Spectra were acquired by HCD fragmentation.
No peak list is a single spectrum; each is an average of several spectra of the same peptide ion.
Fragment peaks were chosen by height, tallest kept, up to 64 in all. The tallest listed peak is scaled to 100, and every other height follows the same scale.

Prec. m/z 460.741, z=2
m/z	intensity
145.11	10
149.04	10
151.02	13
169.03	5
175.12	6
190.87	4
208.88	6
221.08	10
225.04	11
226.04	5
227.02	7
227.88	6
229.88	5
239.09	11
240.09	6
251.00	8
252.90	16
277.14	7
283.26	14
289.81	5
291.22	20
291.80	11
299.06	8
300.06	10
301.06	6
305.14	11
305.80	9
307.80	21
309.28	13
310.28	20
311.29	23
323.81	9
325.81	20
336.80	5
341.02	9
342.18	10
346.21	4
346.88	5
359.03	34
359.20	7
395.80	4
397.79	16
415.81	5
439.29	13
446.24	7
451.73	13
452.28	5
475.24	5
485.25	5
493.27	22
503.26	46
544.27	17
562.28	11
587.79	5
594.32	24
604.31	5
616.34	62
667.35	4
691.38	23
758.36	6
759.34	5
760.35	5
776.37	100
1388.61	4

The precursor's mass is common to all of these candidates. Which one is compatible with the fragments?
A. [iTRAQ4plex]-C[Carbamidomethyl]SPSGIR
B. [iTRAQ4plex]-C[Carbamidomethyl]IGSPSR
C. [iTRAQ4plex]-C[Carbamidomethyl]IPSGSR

It is B, [iTRAQ4plex]-C[Carbamidomethyl]IGSPSR. b and y ion matches: 3 for A, 8 for B and 4 for C.

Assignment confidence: 99%
Peak annotations: 145.11 is whole tag; 175.12 is y1; 277.14 is a1; 305.14 is b1; 342.18 is y3-NH3; 359.20 is y3; 446.24 is y4; 451.73 is p-H2O(2+); 475.24 is b3; 485.25 is y5-H2O; 503.26 is y5; 544.27 is b4-H2O; 562.28 is b4; 616.34 is y6